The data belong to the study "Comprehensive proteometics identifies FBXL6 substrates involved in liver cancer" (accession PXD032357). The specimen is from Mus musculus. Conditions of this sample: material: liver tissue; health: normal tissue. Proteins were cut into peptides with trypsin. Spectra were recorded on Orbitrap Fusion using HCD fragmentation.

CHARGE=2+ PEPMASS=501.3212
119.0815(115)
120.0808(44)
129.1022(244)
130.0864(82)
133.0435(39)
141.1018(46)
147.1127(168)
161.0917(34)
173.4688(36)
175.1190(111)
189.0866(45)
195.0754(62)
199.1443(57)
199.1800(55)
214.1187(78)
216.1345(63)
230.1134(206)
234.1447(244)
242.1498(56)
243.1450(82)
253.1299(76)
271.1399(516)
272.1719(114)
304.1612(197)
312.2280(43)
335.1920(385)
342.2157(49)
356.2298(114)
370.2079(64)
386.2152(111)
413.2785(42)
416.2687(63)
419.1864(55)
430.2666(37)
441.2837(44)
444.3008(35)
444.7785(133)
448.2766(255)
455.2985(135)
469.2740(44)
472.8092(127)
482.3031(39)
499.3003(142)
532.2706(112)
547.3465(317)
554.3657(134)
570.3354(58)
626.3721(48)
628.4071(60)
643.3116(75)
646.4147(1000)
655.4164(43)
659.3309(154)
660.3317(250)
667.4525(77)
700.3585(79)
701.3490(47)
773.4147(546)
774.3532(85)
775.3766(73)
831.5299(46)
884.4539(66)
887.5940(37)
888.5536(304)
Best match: LK(gg)VVITSK
Chance of being right: 99%
Competing matches: n/a
Modifications: a diglycine remnant of ubiquitin on K2; Molecular formula: C45H84N12O13; Calculated monoisotopic mass: 1000.6281 Da; Precursor error: -0.2 ppm; Explained intensity: 49%; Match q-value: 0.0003; Order taken from the database: none
Identified fragments: y1-H2O 129.1022; y1-NH3 130.0864; y1 147.1127; internal TS-CO 161.0917; internal TS 189.0866; internal VV 199.1443; y2-H2O 216.1345; y2 234.1447; internal VVI 312.2280; y3 335.1920; internal K(gg)V 342.2157; b2 356.2298; internal VVIT 413.2785; y4-H2O 430.2666; internal K(gg)VV 441.2837; y7++ 444.7785; y4 448.2766; b3 455.2985; y5 547.3465; b4 554.3657; y6-H2O 628.4071; y6 646.4147; b5 667.4525; y7 888.5536